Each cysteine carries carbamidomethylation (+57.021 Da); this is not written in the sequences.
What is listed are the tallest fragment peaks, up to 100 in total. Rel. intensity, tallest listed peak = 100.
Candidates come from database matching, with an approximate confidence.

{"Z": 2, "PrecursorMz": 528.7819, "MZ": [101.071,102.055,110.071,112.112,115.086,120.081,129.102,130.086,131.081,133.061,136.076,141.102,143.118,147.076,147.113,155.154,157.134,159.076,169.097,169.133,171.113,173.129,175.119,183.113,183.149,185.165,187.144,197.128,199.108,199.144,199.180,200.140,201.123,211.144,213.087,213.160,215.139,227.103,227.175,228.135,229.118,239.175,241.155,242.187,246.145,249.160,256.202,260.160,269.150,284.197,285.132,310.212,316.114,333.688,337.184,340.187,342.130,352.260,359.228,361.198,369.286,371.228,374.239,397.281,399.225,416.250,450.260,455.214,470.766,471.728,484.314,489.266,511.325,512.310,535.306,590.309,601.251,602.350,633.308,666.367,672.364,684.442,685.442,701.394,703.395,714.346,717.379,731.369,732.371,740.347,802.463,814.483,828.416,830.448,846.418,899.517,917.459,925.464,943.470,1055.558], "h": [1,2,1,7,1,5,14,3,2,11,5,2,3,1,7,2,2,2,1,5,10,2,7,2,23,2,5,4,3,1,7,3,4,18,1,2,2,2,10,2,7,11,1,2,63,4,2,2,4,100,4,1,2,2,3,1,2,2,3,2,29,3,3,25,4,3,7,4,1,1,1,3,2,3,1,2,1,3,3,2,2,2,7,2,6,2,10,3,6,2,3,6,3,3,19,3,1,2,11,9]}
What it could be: {"(+26)-LAEDIDGAVK": "tentative"}
Measured neutral mass: 1055.549 Da
Annotated peaks:
102.055,imm E
112.112,a1
129.102,y1-H2O
130.086,y1-NH3
147.113,y1
183.149,a2
211.144,b2
340.187,b3
374.239,y4
455.214,b4
489.266,y5
602.350,y6
717.379,y7
740.347,b7
828.416,y8-H2O
846.418,y8
917.459,y9

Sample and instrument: Sample species: Nicotiana benthamiana. Formaldehyde-fixed leaves; FANS then FAPS of CoilinA-GFP particles, ultracentrifugation; or TurboID biotin labelling with streptavidin enrichment. SDS-PAGE in-gel digestion, C18 StageTips; nanoLC-MS/MS on Exploris 480 (top20 HCD) or Q Exactive HF (top7). Recorded for this sample: material: leaf nuclear fractions and isolated Cajal bodies; extract: fluorescence-activated sorted nuclei and particles, crosslink reversed; method: label-free, Orbitrap Exploris 480, top20 HCD; pooled peak list. Protein cleavage by trypsin. Where isotope peaks gave a fragment's charge, it was converted to its singly charged m/z.